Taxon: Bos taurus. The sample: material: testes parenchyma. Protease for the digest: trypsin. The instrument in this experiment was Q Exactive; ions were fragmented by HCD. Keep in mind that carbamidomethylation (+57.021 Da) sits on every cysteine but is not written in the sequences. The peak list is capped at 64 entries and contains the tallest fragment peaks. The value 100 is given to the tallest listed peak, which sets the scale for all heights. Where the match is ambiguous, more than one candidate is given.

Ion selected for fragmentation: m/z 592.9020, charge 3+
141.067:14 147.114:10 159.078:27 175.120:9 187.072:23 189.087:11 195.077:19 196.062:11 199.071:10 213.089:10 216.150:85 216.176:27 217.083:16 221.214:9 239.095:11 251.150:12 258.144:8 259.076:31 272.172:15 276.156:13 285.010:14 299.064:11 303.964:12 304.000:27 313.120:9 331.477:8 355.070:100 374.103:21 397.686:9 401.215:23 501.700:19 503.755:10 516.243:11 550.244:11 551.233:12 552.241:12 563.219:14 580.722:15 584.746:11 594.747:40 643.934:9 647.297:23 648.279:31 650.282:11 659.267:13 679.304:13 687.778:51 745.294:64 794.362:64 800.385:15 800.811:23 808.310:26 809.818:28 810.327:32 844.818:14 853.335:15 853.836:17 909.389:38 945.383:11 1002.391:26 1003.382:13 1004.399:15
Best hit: ASEDGESVGHCPSCQ(deam)R [more likely than not, 65%]
Neutral mass: 1775.684 Da
Peak labels:
141.067 14 b2-H2O
147.114 10 ?
159.078 27 b2
175.120 9 y1
187.072 23 ?
189.087 11 ?
195.077 19 ?
196.062 11 ?
199.071 10 ?
213.089 10 ?
216.150 85 ?
216.176 27 ?
217.083 16 ?
221.214 9 ?
239.095 11 ?
251.150 12 ?
258.144 8 ?
259.076 31 ?
272.172 15 ?
276.156 13 ?
285.010 14 ?
299.064 11 ?
303.964 12 ?
304.000 27 ?
313.120 9 ?
331.477 8 ?
355.070 100 ?
374.103 21 ?
397.686 9 ?
401.215 23 ?
501.700 19 y8 2+
503.755 10 ?
516.243 11 ?
550.244 11 ?
551.233 12 y4
552.241 12 ?
563.219 14 ?
580.722 15 ?
584.746 11 ?
594.747 40 y10 2+
643.934 9 ?
647.297 23 ?
648.279 31 y5
650.282 11 ?
659.267 13 y11 2+
679.304 13 ?
687.778 51 y12 2+
745.294 64 y13 2+
794.362 64 ?
800.385 15 ?
800.811 23 y14-H2O 2+
808.310 26 y6
809.818 28 y14 2+
810.327 32 ?
844.818 14 y15-NH3 2+
853.335 15 y15 2+
853.836 17 y15 2+ isotope
909.389 38 ?
945.383 11 y7
1002.391 26 y8
1003.382 13 ?
1004.399 15 ?